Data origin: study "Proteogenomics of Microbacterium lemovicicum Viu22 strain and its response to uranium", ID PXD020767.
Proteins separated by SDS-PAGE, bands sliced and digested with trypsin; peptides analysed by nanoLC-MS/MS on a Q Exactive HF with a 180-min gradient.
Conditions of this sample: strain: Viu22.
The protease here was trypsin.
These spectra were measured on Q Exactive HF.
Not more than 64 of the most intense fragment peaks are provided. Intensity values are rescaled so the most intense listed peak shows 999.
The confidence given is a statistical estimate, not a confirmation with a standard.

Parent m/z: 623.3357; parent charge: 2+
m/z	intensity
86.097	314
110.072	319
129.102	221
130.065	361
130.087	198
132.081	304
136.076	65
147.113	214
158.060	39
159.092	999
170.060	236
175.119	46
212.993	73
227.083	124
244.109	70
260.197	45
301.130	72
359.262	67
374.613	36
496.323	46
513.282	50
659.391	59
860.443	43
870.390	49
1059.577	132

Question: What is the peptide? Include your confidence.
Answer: WGTEIYHVLK, 0.99

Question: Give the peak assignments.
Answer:
* 86.097 = immonium L/I
* 110.072 = immonium H
* 129.102 = y1-H2O
* 130.087 = y1-NH3
* 136.076 = immonium Y
* 147.113 = y1
* 159.092 = immonium W
* 244.109 = b2
* 260.197 = y2
* 301.130 = internal YH
* 359.262 = y3
* 496.323 = y4
* 513.282 = internal IYHV
* 659.391 = y5
* 1059.577 = y9

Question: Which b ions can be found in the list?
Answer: b2.

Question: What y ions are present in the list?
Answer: y1, y2, y3, y4, y5 and y9.